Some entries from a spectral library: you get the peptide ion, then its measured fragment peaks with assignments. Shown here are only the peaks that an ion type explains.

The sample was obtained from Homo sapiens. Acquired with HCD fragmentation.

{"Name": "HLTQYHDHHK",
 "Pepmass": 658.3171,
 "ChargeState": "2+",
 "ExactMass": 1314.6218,
 "peak_mz": [110.071, 251.149, 223.155, 129.102, 1065.488, 421.229, 284.171, 275.125, 147.113, 266.160, 895.401, 836.373, 130.086, 1047.471, 649.305, 536.257, 643.316],
 "height": [100, 66, 55, 26, 21, 17, 17, 14, 12, 9, 8, 7, 4, 4, 4, 4, 4],
 "assignment": ["H immonium", "b2", "a2", "y1-H2O", "y8", "y3", "y2", "internal HH", "y1", "y2-H2O", "b7", "y6", "y1-NH3", "y8-H2O", "precursor-H2O(2+)", "y4", "b5"]}
Est. probability: 0.99

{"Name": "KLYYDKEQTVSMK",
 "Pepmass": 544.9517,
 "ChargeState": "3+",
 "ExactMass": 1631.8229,
 "peak_mz": [129.103, 696.835, 696.334, 753.373, 539.610, 752.869, 539.278, 147.114, 614.801, 693.365, 822.410, 136.077, 365.189, 130.087, 1228.596, 565.308, 225.162, 669.840, 811.443],
 "height": [100, 53, 48, 29, 28, 26, 26, 21, 21, 20, 19, 17, 15, 8, 7, 7, 5, 5, 5],
 "assignment": ["y1-H2O", "y11(2+) isotope", "y11(2+)", "y12(2+) isotope", "precursor-NH3(3+) isotope", "y12(2+)", "precursor-NH3(3+)", "y1", "y10(2+)", "y6", "y7", "Y immonium", "y3", "y1-NH3", "y10", "y5", "b2-NH3", "b11-NH3(2+)", "b6"]}
Est. probability: 0.99

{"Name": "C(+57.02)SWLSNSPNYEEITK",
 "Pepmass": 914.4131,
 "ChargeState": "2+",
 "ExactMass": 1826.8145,
 "peak_mz": [1281.590, 434.147, 993.484, 416.137, 159.091, 1194.556, 248.069, 1080.516, 1394.678, 248.159, 1264.571, 490.285, 406.152, 619.328, 782.387, 896.429, 547.233, 220.075, 230.058, 633.248, 387.200, 529.221],
 "height": [100, 93, 71, 62, 60, 42, 38, 35, 34, 19, 16, 15, 15, 15, 14, 12, 11, 11, 11, 9, 9, 9],
 "assignment": ["y11", "b3", "y8", "b3-H2O", "W immonium", "y10", "b2", "y9", "y12", "y2", "y11-NH3", "y4", "a3", "y5", "y6", "y7", "b4", "a2", "b2-H2O", "internal PNYEE", "internal SWL", "b4-H2O"]}
Est. probability: 0.99

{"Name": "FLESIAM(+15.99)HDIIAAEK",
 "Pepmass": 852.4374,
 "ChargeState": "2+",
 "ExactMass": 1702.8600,
 "peak_mz": [233.164, 418.227, 261.159, 896.485, 120.081, 1114.561, 129.102, 722.354, 147.112, 347.191, 276.155, 258.144, 459.222, 531.313, 1050.554, 1043.516, 477.234, 690.357, 658.339, 130.086, 390.202, 657.839, 644.395, 1173.549],
 "height": [100, 71, 68, 65, 64, 58, 50, 47, 44, 42, 37, 36, 36, 35, 34, 33, 30, 26, 18, 15, 15, 14, 14, 13],
 "assignment": ["a2", "y4", "b2", "y8", "F immonium", "y10", "y1-H2O", "y13(2+)", "y1", "y3", "y2", "y2-H2O", "b4-H2O", "y5", "y10-CH4SO", "y9", "b4", "y13-CH4SO(2+)", "y12(2+) isotope", "y1-NH3", "b3", "y12(2+)", "y6", "b10"]}
Est. probability: 0.99

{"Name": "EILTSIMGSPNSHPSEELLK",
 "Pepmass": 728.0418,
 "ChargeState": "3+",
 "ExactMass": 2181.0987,
 "peak_mz": [215.139, 763.365, 815.449, 698.350, 243.134, 697.850, 625.818, 819.910, 863.426, 1251.641, 1250.637, 439.255, 669.342, 260.195, 914.466, 1039.538, 356.216],
 "height": [100, 81, 60, 50, 46, 42, 40, 35, 34, 28, 26, 23, 21, 19, 14, 10, 10],
 "assignment": ["a2", "y14(2+)", "y7", "y13(2+) isotope", "b2", "y13(2+)", "y11(2+)", "y15(2+)", "y16(2+)", "y11 isotope", "y11", "b4-H2O", "y12(2+)", "y2", "b9-H2O", "y9", "b3"]}
Est. probability: 0.99

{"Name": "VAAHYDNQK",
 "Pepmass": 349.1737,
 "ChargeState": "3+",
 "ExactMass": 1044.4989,
 "peak_mz": [402.685, 129.102, 280.141, 110.071, 209.103, 504.242, 147.113, 473.722, 130.086, 258.145, 438.203, 389.214, 143.118, 416.156, 394.171, 273.135, 136.076, 181.109, 301.129, 443.201, 372.188, 487.219, 243.109, 257.161, 279.099],
 "height": [100, 88, 80, 71, 56, 37, 36, 34, 32, 30, 26, 24, 23, 22, 20, 19, 18, 18, 17, 12, 12, 11, 11, 10, 9],
 "assignment": ["y6(2+)", "y1-H2O", "internal AAH", "H immonium", "internal AH", "y4", "y1", "y8(2+)", "y1-NH3", "y2-NH3", "y7(2+)", "y3", "a2", "internal HYD", "y6-NH3(2+)", "internal HY-CO", "Y immonium", "internal AH-CO", "internal HY", "internal AAHY", "y3-NH3", "y4-NH3", "internal NQ", "y2-H2O", "internal YD"]}
Est. probability: 0.99